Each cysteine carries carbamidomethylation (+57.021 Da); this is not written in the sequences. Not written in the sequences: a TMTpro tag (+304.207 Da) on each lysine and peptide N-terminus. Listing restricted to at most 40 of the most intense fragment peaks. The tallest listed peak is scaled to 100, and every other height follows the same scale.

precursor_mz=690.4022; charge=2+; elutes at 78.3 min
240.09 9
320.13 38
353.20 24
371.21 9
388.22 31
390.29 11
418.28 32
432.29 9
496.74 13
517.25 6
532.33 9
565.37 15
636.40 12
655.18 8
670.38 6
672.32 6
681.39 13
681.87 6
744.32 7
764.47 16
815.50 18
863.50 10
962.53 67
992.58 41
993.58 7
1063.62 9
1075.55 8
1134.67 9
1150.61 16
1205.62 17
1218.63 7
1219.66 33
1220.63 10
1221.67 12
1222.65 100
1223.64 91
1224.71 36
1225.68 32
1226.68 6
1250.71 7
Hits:
* LFAQVEAAAR - near certain
Modifications: only the fixed ones | Molecular formula: C56[13C]7H103N15[15N]2O17 | Precursor error: +0.4 ppm | Organism: Streptomyces formicae | Precursor neutral mass: 1378.790 Da | Residues whose order the peaks leave open: none
Assigned peaks: 371.21 y4-NH3, 388.22 y4, 390.29 a1, 418.28 b1, 517.25 y5, 565.37 b2, 636.40 b3, 681.39 precursor-H2O^2, 744.32 y7, 764.47 b4, 815.50 y8, 863.50 b5, 962.53 y9, 992.58 b6, 993.58 b6 iso1, 1063.62 b7, 1134.67 b8, 1205.62 b9

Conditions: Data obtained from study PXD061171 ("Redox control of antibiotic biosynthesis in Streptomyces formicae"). The sample was sourced from Streptomyces formicae. Conditions of this sample: material: whole-cell biomass; medium: SFM agar; time: 5 days growth. Proteins were digested with trypsin. Which instrument and fragmentation? Orbitrap Eclipse and CID. Fragment m/z values are accurate only to about 0.5.